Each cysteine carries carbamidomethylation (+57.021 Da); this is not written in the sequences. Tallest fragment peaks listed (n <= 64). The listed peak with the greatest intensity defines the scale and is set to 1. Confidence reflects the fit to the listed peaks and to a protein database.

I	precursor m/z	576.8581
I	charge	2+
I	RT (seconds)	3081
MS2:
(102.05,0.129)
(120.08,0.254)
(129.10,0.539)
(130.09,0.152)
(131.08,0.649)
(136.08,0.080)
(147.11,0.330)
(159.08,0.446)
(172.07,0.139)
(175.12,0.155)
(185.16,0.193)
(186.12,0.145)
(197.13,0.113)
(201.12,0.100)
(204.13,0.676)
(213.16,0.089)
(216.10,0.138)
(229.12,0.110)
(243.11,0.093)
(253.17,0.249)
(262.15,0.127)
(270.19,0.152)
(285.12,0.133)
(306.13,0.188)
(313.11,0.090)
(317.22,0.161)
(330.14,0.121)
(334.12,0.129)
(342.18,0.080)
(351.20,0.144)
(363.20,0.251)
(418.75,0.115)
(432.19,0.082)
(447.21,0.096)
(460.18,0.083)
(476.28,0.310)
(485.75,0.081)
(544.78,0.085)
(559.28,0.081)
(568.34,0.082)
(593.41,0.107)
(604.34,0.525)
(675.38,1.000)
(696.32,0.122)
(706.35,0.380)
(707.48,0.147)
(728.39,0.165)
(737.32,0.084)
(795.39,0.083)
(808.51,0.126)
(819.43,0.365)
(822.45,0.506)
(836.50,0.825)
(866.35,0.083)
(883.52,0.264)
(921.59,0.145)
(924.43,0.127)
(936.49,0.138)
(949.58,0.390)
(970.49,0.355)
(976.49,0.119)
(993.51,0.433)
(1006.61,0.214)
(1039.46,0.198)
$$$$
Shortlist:
  IRPIINEIGK (prob. 99%)
Modifications: none | Calculated mass: 1151.7026 Da | Precursor error: -0.9 ppm | Order not shown by the fragments: I1-R2, P3-I5, N6-E7
Assigned peaks: 102.05 = imm E, 129.10 = y1-H2O+, 130.09 = y1-NH3+, 147.11 = y1+, 186.12 = y2-H2O+, 204.13 = y2+, 253.17 = b2-NH3+, 270.19 = b2+, 317.22 = y3+, 418.75 = b7++, 568.34 = parent-NH3++, 593.41 = b5+, 808.51 = a7+, 836.50 = b7+, 883.52 = y8+, 921.59 = a8+, 949.58 = b8+, 1006.61 = b9+
Probably mixed in: SAGNFAQLTSR (2+), giving 159.08 = b2+, 175.12 = y1+, 216.10 = b3+, 262.15 = y2+, 330.14 = b4+, 363.20 = y3+, 476.28 = y4+, 604.34 = y5+, 675.38 = y6+, 822.45 = y7+, 936.49 = y8+, 993.51 = y9+

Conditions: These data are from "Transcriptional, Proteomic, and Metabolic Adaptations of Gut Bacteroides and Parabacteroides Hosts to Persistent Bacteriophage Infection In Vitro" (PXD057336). Digestion enzyme: trypsin. The measurements used Orbitrap Exploris 480 as the mass spectrometer and HCD for fragmentation.